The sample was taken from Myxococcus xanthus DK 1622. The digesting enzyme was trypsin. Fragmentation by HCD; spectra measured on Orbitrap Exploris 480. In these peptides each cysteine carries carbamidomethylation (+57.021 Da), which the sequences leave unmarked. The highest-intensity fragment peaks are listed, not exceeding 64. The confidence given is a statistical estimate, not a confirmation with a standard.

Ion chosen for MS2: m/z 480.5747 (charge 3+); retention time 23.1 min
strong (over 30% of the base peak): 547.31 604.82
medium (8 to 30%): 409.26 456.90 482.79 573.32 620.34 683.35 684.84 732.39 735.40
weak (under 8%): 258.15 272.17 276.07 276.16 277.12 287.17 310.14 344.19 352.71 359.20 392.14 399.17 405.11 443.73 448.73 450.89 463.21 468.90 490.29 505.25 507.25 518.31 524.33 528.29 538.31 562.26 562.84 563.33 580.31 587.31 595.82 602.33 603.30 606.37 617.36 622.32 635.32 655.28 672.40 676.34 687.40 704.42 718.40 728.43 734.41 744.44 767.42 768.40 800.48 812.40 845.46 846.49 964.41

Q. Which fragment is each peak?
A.
ion	m/z
y_2	272.17
int CD	276.07
int EF	277.12
y_5 2+	352.71
int DEF	392.14
int CDE	405.11
y_6 2+	409.26
y_10 3+	456.90
y_7 2+	482.79
y_4-NH3	524.33
y_8-H2O 2+	538.31
y_8 2+	547.31
y_9-H2O 2+	595.82
y_9 2+	604.82
y_10 2+	684.84
y_5-NH3	687.40
y_5	704.42
y_6-NH3	800.48

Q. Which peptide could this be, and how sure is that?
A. ACDEFIYLRPR [99%]